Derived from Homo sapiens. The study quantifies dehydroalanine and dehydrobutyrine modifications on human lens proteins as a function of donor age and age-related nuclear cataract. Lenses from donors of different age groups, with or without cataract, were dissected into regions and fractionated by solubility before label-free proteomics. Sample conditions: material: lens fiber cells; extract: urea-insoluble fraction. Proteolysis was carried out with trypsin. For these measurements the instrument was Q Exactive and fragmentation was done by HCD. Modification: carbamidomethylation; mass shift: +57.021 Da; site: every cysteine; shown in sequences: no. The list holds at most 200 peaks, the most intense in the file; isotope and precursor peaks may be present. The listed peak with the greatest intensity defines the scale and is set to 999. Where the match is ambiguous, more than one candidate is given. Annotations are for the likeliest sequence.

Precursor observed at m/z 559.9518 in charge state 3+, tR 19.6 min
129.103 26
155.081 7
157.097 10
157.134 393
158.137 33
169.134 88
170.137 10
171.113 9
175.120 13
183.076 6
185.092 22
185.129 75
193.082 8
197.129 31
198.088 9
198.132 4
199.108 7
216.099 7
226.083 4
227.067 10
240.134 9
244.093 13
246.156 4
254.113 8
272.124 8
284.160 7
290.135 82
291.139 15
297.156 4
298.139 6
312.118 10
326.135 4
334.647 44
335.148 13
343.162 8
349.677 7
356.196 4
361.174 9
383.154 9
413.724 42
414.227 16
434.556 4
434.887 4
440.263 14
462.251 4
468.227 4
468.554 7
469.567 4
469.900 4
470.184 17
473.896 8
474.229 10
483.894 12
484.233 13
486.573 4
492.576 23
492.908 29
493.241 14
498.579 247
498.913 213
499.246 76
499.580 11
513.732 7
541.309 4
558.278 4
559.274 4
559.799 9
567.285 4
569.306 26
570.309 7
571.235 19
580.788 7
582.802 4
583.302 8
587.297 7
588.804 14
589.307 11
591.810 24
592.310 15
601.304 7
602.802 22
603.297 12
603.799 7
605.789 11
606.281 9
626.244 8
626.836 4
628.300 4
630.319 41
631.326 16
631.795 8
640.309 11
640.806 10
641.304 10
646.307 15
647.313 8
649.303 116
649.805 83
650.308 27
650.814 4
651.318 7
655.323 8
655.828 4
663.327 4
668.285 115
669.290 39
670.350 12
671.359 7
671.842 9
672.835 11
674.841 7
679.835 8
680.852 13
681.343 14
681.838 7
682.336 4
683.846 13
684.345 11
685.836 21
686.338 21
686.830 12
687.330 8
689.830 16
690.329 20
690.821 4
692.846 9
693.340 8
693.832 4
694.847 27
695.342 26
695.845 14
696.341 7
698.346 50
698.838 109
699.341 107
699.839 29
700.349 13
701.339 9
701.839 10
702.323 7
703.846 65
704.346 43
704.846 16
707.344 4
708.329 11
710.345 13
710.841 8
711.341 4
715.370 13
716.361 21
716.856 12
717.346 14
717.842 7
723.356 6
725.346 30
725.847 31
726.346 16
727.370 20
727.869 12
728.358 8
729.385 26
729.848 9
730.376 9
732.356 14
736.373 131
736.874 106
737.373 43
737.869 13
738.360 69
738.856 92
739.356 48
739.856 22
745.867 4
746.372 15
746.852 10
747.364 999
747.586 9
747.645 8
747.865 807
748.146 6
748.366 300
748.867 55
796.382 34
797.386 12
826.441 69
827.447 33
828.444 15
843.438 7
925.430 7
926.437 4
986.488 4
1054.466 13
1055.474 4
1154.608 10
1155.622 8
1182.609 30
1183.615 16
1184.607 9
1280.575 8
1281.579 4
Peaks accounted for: -
Peptide matches: not identified
Neutral mass: 1676.834 Da